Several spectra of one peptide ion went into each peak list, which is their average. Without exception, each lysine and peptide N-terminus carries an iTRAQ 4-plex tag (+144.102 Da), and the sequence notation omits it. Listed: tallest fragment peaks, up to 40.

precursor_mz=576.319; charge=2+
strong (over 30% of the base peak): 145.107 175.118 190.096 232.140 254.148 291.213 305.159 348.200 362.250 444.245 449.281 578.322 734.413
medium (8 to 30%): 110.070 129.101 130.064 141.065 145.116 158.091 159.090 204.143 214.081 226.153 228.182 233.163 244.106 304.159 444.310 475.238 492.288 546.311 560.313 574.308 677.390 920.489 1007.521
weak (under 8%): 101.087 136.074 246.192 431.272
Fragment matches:
- tag ion, 145.107
- Imm-W, 159.090
- a1, 204.143
- b1, 232.140
- int(WG), 244.106
- y1, 291.213
- y2, 362.250
- y3-H2O, 431.272
- y3, 449.281
- b3, 475.238
- a4, 546.311
- y4-H2O, 560.313
- b4, 574.308
- y4, 578.322
- y5, 677.390
- y6, 734.413
- y7, 920.489
Top hit: SWGVESAK
ID confidence: 99%
Modified residues: only the fixed ones | Calculated monoisotopic mass: 1150.6226 Da | Explained intensity: 50% | Bonds covered: 7 of 7 | Source protein: Rhodanese-like domain-containing protein 4, chloroplastic (STR4, Q9M158)

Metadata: Source species: Arabidopsis thaliana. Fragment ions were generated by HCD.